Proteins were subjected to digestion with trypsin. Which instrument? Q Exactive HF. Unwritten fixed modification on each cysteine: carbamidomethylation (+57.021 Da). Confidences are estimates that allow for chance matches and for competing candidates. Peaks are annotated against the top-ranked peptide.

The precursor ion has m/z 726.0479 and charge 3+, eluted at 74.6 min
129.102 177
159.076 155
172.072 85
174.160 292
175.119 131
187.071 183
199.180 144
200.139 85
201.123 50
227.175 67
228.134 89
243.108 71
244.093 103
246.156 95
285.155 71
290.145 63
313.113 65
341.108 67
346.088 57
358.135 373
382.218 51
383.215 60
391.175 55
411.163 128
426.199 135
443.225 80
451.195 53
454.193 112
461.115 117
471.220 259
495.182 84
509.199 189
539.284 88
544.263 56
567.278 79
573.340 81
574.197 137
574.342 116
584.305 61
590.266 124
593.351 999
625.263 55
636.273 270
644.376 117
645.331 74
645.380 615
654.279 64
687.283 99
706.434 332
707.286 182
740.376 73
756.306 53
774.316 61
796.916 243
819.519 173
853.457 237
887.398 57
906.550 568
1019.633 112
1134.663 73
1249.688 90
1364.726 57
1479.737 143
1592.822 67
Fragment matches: 175.119 (y1), 246.156 (y2), 383.215 (y3), 593.351 (y5), 706.434 (y6), 819.519 (y7), 906.550 (y8), 1019.633 (y9), 1134.663 (y10), 1249.688 (y11), 1364.726 (y12), 1479.737 (y13), 740.376 (y13^2), 1592.822 (y14), 796.916 (y14^2), 853.457 (y15^2), 187.071 (b2), 244.093 (b3), 358.135 (b4), 471.220 (b5), 584.305 (b6), 341.108 (b4-NH3), 454.193 (b5-NH3), 567.278 (b6-NH3), 159.076 (a2), 443.225 (a5), 172.072 (internal GN), 199.180 (internal II-CO), 200.139 (internal NI-CO), 201.123 (internal IS), 227.175 (internal II), 228.134 (internal NI), 243.108 (internal AGN), 285.155 (internal GNI), 346.088 (internal DDD), 461.115 (internal DDDD)
Leading candidate: DAGNIIIDDDDISLLPLHAR
Match confidence: 0.99
Close rivals: none found
Modified residues: none
Molecular formula: C94H154N26O33
Monoisotopic mass: 2175.1172 Da
Matched intensity: 62%
Cleavages seen: 17 of 19
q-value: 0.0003
Observed mass: 2175.122 Da